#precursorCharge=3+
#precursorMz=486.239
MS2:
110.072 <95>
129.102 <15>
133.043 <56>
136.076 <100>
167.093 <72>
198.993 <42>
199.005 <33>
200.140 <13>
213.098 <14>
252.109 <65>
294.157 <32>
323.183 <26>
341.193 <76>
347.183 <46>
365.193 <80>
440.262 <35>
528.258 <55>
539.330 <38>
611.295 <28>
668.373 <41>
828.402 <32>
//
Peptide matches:
  HNLYTC(cam)EVVH(cam)K (confidence 0.75)
Precursor neutral mass: 1455.695 Da
Matched peaks: immonium Y at 136.08; immonium H at 110.07; b3 at 365.19; y2 at 341.19; b2 at 252.11; immonium C(cam) at 133.04; b4 at 528.26; b3-H2O at 347.18; y5 at 668.37; y4 at 539.33; y3 at 440.26; y6 at 828.40; int. VH(cam) at 294.16; b5-H2O at 611.30; y2-H2O at 323.18; y1-H2O at 129.10

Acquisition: Sample from Rattus norvegicus. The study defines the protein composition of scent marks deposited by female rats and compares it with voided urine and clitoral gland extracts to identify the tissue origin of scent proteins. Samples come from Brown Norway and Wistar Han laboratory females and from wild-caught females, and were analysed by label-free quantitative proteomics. Sample conditions: method: nanoLC-MS/MS, data-dependent acquisition, label-free. Cleaved with trypsin.